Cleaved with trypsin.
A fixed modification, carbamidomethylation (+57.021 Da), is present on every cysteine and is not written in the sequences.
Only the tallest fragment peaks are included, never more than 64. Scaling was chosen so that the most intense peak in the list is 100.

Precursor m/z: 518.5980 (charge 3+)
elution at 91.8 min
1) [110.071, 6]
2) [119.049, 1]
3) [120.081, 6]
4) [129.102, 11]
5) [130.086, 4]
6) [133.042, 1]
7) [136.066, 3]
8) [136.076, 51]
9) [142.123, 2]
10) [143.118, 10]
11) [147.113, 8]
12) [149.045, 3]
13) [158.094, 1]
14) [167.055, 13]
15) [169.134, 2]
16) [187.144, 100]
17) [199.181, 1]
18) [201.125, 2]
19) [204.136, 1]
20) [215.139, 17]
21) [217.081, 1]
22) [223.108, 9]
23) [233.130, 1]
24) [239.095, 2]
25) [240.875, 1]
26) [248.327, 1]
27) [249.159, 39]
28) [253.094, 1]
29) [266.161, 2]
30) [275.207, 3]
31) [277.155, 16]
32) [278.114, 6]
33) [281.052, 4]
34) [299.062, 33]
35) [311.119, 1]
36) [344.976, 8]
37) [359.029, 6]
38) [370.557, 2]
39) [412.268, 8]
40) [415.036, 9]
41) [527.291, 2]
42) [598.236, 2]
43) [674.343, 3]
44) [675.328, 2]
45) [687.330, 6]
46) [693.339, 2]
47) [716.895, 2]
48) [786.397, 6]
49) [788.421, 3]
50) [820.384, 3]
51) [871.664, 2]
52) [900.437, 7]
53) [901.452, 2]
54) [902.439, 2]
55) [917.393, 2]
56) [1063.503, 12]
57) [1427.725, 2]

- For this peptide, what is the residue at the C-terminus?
  Lysine (K)

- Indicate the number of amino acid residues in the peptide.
  Residue count: 12.

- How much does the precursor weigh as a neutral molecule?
  By the relation M = (m/z − 1.00728) × 3, M is 1552.772 Da.

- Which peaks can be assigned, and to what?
  147.113 y1
275.207 y2
412.268 y3
527.291 y4
687.330 y5
786.397 y6
900.437 y7
1063.503 y8
215.139 b2
129.102 y1-H2O
130.086 y1-NH3
187.144 a2
249.159 LY-CO internal
253.094 DH internal
266.161 HK internal
277.155 LY internal
278.114 YN internal
110.071 Imm-H
133.042 Imm-C(cam)
136.076 Imm-Y

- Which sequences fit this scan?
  {"TLYIYNVCDHKK": "very high, 99%"}

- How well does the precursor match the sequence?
  m/z (calc) = 518.5975; error = +0.9 ppm.

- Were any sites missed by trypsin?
  1 (after K11).

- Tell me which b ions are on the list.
  b2.